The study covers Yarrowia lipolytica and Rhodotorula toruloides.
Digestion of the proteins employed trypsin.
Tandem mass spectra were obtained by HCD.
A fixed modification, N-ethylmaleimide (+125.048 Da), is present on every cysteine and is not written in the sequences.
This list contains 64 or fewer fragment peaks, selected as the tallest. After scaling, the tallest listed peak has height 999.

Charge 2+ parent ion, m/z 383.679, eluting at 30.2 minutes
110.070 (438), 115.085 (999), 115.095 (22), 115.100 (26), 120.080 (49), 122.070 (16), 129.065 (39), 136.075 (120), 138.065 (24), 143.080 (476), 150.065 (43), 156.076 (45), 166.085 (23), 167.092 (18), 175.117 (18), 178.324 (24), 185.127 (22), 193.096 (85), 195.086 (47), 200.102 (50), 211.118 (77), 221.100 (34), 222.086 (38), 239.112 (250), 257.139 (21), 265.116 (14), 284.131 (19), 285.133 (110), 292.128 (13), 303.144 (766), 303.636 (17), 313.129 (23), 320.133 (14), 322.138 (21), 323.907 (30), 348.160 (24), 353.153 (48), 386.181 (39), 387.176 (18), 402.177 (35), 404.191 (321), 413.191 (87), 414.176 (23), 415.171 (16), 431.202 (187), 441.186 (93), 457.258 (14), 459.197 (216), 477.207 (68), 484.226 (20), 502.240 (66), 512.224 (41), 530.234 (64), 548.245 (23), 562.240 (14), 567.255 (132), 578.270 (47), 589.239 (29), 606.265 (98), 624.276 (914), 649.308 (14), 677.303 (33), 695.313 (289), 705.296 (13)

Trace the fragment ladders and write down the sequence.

The 2+ precursor ion, m/z 383.679, has neutral mass 765.343 Da.

y ions, from the C-terminus, starting at water plus a proton (19.018):
y1 166.085: +147.067 = F
y2 303.144: +137.059 = H
y3 404.191: +101.047 = T
y4 567.255: +163.064 = Y
y5 624.276: +57.021 = G
y6 695.313: +71.037 = A
From the final y ion to the full peptide (MH+): 71.04 = A

The b ladder begins at 1.007 (a proton) and is read from the N-terminus:
b2 143.080: +142.073 = possibly A + A
b3 200.102: +57.022 = G

The matched sequence, AAGYTHF, has a theoretical mass of 765.345 Da.

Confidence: 99%
Peak labels: immonium H = 110.07; a2 = 115.09; immonium F = 120.08; int. AG = 129.07; immonium Y = 136.08; b2 = 143.08; y1 = 166.09; b3 = 200.10; int. TH-CO = 211.12; int. TH = 239.11; int. YT = 265.12; y4^2+ = 284.13; y2-H2O = 285.13; int. AGY = 292.13; y2 = 303.14; y5-H2O^2+ = 303.64; int. GYT = 322.14; y6^2+ = 348.16; y3-H2O = 386.18; int. YTH = 402.18; y3 = 404.19; int. GYTH = 459.20; y4 = 567.26; y5-H2O = 606.27; y5 = 624.28; y6-H2O = 677.30; y6 = 695.31